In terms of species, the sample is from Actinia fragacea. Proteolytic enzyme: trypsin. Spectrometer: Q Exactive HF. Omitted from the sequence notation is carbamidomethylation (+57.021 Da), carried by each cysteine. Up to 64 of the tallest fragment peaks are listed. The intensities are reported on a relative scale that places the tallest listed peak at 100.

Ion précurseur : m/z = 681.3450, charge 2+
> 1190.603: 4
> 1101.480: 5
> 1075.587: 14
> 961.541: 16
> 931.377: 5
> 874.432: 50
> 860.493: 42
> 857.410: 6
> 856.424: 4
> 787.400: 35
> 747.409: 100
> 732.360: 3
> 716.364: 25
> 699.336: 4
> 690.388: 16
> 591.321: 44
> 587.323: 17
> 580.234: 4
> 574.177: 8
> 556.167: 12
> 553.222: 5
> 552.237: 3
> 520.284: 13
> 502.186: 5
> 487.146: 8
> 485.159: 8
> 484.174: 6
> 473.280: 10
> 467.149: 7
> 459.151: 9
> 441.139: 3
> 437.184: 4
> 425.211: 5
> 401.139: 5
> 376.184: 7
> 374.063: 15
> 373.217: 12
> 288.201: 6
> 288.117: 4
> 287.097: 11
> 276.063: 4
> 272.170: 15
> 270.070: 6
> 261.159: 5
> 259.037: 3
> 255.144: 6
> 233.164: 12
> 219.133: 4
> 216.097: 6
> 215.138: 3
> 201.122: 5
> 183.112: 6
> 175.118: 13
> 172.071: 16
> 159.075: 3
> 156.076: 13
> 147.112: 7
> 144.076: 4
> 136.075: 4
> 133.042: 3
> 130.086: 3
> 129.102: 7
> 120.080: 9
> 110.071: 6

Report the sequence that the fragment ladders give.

Converting the precursor at m/z 681.3450 (2+) to neutral mass gives 1360.675 Da.

We read the y series from the C-terminus, starting from water plus a proton (19.018):
y1 175.118: +156.100 = R
y2 272.170: +97.052 = P
y3 373.217: +101.047 = T
y4 520.284: +147.067 = F
y5 591.321: +71.037 = A
y6 690.388: +99.067 = V
y7 747.409: +57.021 = G
y8 860.493: +113.084 = L/I
y9 961.541: +101.048 = T
y10 1075.587: +114.046 = N
y11 1190.603: +115.016 = D
Taking the last y ion from MH+ leaves 171.08 = a gap (could be G + N, in either order)

The b ladder begins at 1.007 (a proton) and is read from the N-terminus:
b2 172.071: +171.064 = a gap (could be G + N, in either order)
b3 287.097: +115.026 = D
b4 401.139: +114.042 = N
b5 502.186: +101.047 = T

Partial sequence: [gap 171.064]DNTLGVAFTPR. L is written for L/I.

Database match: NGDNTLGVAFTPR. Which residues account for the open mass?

Gap 171.064 -> NG (171.064)
Whole peptide: calculated 1360.674 Da, measured 1360.675.

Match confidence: confident, 99%
Peak labels:
120.080: F immonium
144.076: a2+
172.071: b2+
175.118: y1+
215.138: int(TL)
216.097: int(NT)
255.144: y2-NH3+
270.070: b3-NH3+
272.170: y2+
287.097: b3+
373.217: y3+
401.139: b4+
484.174: b5-H2O+
485.159: b5-NH3+
502.186: b5+
520.284: y4+
591.321: y5+
690.388: y6+
747.409: y7+
860.493: y8+
961.541: y9+
1075.587: y10+
1190.603: y11+